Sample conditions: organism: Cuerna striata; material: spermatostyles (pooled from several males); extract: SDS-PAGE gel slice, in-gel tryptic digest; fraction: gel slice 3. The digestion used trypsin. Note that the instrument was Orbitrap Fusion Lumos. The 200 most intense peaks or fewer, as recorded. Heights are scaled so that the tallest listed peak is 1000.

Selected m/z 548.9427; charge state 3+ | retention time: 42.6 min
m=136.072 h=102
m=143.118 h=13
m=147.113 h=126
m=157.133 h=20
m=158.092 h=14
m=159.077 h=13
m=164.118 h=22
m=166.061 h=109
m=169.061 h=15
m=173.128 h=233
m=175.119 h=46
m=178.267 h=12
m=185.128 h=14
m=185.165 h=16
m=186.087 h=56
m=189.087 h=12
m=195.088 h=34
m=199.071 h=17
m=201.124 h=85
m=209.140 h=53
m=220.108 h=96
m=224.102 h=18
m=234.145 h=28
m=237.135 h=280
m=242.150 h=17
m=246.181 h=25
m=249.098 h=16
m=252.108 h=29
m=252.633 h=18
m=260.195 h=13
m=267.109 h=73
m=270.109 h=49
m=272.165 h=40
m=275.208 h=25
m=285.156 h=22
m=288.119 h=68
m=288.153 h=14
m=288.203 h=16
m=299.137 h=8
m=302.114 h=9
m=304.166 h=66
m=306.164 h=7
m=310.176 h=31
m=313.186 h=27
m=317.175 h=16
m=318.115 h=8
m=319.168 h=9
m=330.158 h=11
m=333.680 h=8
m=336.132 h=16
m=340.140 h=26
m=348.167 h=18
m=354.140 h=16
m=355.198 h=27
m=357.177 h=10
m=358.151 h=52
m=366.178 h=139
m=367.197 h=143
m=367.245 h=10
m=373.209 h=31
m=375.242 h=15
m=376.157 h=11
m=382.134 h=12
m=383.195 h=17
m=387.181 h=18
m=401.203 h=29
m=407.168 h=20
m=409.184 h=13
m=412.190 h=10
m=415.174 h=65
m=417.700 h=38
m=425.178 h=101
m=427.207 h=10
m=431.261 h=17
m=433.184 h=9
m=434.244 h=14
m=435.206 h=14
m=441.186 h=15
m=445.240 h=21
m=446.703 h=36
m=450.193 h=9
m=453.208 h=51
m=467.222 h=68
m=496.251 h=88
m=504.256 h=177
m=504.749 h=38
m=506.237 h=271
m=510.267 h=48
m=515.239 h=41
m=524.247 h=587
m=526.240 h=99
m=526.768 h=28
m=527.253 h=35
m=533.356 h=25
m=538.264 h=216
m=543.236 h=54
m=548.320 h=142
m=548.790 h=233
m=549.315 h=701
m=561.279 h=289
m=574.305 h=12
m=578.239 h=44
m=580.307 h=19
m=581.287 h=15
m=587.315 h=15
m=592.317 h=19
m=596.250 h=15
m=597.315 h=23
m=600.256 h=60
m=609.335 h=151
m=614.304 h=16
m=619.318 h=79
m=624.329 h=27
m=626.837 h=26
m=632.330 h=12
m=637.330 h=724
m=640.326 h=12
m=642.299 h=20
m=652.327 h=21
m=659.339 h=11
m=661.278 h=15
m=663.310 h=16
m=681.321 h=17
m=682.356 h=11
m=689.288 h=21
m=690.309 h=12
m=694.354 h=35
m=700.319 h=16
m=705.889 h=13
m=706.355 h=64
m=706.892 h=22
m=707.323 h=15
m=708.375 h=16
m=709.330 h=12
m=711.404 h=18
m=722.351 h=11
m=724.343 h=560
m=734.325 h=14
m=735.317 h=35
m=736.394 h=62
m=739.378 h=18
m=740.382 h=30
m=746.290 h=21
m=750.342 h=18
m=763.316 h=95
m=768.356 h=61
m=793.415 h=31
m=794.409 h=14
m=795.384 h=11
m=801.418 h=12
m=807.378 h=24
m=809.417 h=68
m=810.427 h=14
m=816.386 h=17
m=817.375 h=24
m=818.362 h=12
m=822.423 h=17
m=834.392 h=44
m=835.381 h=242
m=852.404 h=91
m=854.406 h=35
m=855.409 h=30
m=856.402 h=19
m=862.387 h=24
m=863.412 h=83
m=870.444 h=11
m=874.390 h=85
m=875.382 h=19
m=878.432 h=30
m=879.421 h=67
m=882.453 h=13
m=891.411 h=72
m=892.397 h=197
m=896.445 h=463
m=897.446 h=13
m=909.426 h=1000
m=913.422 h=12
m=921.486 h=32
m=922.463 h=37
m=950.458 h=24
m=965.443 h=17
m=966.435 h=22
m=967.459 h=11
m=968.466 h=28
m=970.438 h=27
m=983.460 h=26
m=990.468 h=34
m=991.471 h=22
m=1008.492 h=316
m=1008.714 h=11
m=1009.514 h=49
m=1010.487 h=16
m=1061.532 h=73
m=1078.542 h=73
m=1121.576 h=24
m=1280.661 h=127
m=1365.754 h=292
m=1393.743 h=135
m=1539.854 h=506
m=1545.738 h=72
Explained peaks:
| m/z | ion |
|---|---|
| 147.113 | y1 |
| 310.176 | y2 |
| 367.197 | y3 |
| 504.256 | y4 |
| 252.633 | y4 2+ |
| 561.279 | y5 |
| 724.343 | y6 |
| 852.404 | y7 |
| 909.426 | y8 |
| 1008.492 | y9 |
| 504.749 | y9 2+ |
| 1121.576 | y10 |
| 640.326 | y12 2+ |
| 1545.738 | y14 |
| 237.135 | b2 |
| 366.178 | b3 |
| 453.208 | b4 |
| 524.247 | b5 |
| 637.330 | b6 |
| 319.168 | b6 2+ |
| 736.394 | b7 |
| 793.415 | b8 |
| 921.486 | b9 |
| 707.323 | y6-NH3 |
| 835.381 | y7-NH3 |
| 892.397 | y8-NH3 |
| 446.703 | y8-NH3 2+ |
| 348.167 | b3-H2O |
| 506.237 | b5-H2O |
| 619.318 | b6-H2O |
| 209.140 | a2 |
| 496.251 | a5 |
| 609.335 | a6 |
| 157.133 | int AI-CO |
| 158.092 | int GQ-CO |
| 159.077 | int SA |
| 185.128 | int AI |
| 186.087 | int GQ |
| 195.088 | int GH |
| 249.098 | int HE-H2O |
| 252.108 | int GHG |
| 267.109 | int HE |
| 270.109 | int ESA-H2O |
| 285.156 | int VGQ |
| 288.119 | int ESA |
| 336.132 | int HES-H2O |
| 354.140 | int HES |
| 358.151 | int YGH |
| 401.203 | int ESAI |
| 415.174 | int YGHG |
| 425.178 | int HESA |
Peptide matches:
1) VHESAIVGQYGHGYK: 0.99
Molecular formula: C74H109N21O22 | Theoretical neutral mass: 1643.8056 Da | Error: +0.4 ppm | From protein: Short/branched chain specific acyl-CoA dehydrogenase, mitochondrial (g.31099, A0A1B6H1P6) | Location: 264-278 | Residues whose order the peaks leave open: none